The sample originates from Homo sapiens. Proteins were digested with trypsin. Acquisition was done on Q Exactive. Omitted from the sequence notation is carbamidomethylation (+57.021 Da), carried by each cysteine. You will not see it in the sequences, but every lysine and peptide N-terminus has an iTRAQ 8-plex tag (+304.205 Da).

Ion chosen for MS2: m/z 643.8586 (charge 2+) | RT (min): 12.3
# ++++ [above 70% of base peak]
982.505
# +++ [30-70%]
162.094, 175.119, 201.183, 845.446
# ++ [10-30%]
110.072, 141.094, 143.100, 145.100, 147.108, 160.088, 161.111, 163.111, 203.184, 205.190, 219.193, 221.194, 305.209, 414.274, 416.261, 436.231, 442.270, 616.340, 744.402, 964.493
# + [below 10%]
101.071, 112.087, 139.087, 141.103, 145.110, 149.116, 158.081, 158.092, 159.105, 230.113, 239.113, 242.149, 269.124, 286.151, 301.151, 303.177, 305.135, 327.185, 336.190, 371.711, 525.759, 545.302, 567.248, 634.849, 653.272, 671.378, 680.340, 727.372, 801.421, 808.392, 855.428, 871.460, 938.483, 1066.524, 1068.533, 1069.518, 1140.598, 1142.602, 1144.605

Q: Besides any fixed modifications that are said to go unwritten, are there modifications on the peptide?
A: Nope.

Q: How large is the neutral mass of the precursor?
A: (m/z − 1.00728) × 2 = 1285.703 Da.

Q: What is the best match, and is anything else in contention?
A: HTQAELQR
Match confidence: secure
Runners-up: none

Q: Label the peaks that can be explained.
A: imm(Q) at 101.071, imm(H) at 110.072, imm(R-NH3) at 112.087, y1-NH3 at 158.092, y1 at 175.119, y2-NH3 at 286.151, int TQA at 301.151, y2 at 303.177, b4(2+) at 371.711, a1 at 414.274, y3 at 416.261, b5(2+) at 436.231, b1 at 442.270, y4 at 545.302, y5 at 616.340, prec-H2O(2+) at 634.849, b3 at 671.378, y6-NH3 at 727.372, y6 at 744.402, y7 at 845.446, b5 at 871.460

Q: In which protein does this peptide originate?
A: Laminin subunit beta-2 (LAMB2, P55268), residues 1458 to 1465.

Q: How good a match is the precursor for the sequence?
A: Calc. m/z 643.8596, error -1.5 ppm.

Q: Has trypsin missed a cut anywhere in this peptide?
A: None.

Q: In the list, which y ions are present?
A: y1, y2, y3, y4, y5, y6 and y7.